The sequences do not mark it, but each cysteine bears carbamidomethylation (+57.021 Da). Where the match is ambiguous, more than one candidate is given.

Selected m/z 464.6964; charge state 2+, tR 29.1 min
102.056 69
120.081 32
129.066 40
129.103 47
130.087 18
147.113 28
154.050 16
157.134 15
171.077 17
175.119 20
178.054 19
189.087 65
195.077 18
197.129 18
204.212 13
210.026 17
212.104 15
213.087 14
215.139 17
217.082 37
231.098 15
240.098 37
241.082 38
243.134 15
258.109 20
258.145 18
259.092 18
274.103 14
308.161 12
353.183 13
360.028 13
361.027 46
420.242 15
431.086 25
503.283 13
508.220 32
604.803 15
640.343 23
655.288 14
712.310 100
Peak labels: y(1) 175.119, y(4) 508.220, y(5) 655.288, y(6) 712.310, b(2) 217.082, b(3) 274.103, a(2) 189.087, imm(E) 102.056, imm(F) 120.081
Peptide: SEGFSMDR (firm)
Modified residues: none
Elemental formula: C37H57N11O15S
Calculated mass: 927.3756 Da
Precursor error: +2.8 ppm
Intensity explained: 37%
Backbone bonds with an ion: 4 of 7
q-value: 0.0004
From protein: Hepatoma-derived growth factor-related protein 2 (HDGFL2, Q7Z4V5)
Location: 454-461
Taxon: Homo sapiens
Neutral mass: 927.378 Da
Residues the ladder does not order: S1-E2, S5-D7

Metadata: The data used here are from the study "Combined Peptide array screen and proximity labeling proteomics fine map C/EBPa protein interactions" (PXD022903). Sample from Homo sapiens. The sample was digested using trypsin. Fragmentation technique: HCD.